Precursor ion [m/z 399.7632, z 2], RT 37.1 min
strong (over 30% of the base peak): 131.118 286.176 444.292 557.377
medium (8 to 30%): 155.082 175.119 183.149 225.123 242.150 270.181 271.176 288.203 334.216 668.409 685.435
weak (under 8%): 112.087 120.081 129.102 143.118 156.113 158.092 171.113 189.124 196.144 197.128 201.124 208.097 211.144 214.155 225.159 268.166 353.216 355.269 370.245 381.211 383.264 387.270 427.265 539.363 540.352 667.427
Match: LQLGVLR - 99%
Molecular formula: C36H67N11O9
Calculated mass: 797.5123 Da
Observed mass: 797.512 Da
Interpreted peaks: {"112.087": "immonium R-NH3", "143.118": "LG-CO internal", "158.092": "y1-NH3", "171.113": "LG internal", "175.119": "y1", "214.155": "a2", "225.123": "b2-NH3", "242.150": "b2", "270.181": "LGV internal", "271.176": "y2-NH3", "288.203": "y2", "370.245": "y3-NH3", "383.264": "LGVL internal", "387.270": "y3", "427.265": "y4-NH3", "444.292": "y4", "540.352": "y5-NH3", "557.377": "y5", "668.409": "y6-NH3", "685.435": "y6"}

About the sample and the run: Conditions of this sample: run type: standard. MS2 fragmentation method: HCD. Sample: chemically synthesised peptides.